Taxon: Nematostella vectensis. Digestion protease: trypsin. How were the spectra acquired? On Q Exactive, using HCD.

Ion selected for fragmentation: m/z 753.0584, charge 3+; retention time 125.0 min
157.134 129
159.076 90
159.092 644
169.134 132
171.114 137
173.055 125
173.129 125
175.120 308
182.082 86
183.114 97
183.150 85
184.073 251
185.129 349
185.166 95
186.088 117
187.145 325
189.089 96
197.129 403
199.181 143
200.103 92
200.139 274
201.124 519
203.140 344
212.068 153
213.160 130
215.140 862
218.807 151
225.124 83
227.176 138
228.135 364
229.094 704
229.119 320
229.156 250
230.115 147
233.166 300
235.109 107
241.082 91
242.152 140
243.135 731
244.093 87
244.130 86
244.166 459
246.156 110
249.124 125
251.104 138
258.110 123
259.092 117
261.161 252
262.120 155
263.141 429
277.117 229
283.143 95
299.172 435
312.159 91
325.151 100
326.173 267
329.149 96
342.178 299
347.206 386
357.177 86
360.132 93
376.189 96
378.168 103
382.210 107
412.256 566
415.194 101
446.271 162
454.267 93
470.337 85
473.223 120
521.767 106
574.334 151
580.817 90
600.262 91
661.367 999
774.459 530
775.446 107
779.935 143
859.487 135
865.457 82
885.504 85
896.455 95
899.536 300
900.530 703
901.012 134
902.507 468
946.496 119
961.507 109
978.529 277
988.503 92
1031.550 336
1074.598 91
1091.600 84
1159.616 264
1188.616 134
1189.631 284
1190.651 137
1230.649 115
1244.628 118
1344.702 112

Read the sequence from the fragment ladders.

At charge 3+, a precursor m/z of 753.0584 gives a neutral mass of 2256.153 Da.

y series, read from the C-terminus, starting from water plus a proton (19.018):
y1 175.120: +156.102 = R
y2 246.156: +71.036 = A
y3 347.206: +101.050 = T
y4 446.271: +99.065 = V
y5 574.334: +128.063 = Q
y6 661.367: +87.033 = S
y7 774.459: +113.092 = L/I
y8 902.507: +128.048 = Q
y9 1031.550: +129.043 = E
y10 1159.616: +128.066 = Q
y11 1230.649: +71.033 = A
y12 1344.702: +114.053 = N
Subtract the last y ion from the whole peptide (MH+): 912.46 = residues left unassigned

With a proton (1.007) as the starting point, the b ladder from the N-terminus reads:
b2 229.094: +228.087 = a gap consistent with M + P, or N + N
b3 342.178: +113.084 = L/I
b5 600.262: +258.084 = a mass that would fit E + E

Between the cleavages of b 600.262 and y 1344.702, by the precursor mass: 313.20 = residues left unassigned

The steps fix [228.087 Da]L[258.084 Da][313.20 Da]NAQEQLSQVTAR, where a mass stands for residues that they leave open. L stands for leucine or isoleucine, which have the same mass.

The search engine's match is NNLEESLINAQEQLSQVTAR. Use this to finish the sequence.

228.087 = NN (calculated 228.086)
258.084 = EE (calculated 258.085)
313.20 = SLI (calculated 313.200)
Total: 2256.135 Da calculated, 2256.153 Da from the precursor.

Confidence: 99%
Ion assignments: 175.120 (y1), 246.156 (y2), 347.206 (y3), 446.271 (y4), 574.334 (y5), 661.367 (y6), 774.459 (y7), 902.507 (y8), 1031.550 (y9), 1159.616 (y10), 1230.649 (y11), 1344.702 (y12), 229.094 (b2), 342.178 (b3), 600.262 (b5), 212.068 (b2-NH3), 325.151 (b3-NH3), 299.172 (INA internal), 329.149 (AQE internal), 357.177 (NLE internal), 412.256 (LINA internal)